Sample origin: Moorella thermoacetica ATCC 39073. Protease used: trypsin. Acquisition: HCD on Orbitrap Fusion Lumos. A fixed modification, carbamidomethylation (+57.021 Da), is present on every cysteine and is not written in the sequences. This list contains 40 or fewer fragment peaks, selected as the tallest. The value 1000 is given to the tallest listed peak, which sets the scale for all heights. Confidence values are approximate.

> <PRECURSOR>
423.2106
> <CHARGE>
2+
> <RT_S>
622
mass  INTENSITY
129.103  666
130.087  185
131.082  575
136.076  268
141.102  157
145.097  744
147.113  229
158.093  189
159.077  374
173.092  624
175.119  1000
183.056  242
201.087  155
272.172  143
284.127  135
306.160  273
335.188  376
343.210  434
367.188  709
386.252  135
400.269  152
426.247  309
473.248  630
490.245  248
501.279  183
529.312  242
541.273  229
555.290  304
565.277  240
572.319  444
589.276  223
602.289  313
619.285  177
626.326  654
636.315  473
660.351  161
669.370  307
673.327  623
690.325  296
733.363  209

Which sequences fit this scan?
TAAEGGPSR
Probability correct: 0.99

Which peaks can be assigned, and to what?
145.097 [a2] | 158.093 [y1-NH3] | 173.092 [b2] | 175.119 [y1] | 473.248 [y5] | 602.289 [y6] | 673.327 [y7]

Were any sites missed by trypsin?
Zero.

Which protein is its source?
Cobalt transport protein CbiM (cbiM, Q2RJ53), residues 247 to 255; it is shared, with other genes numbering 1.

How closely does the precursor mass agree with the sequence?
Compared with the calculated m/z (423.2092), the error amounts to +3.3 ppm.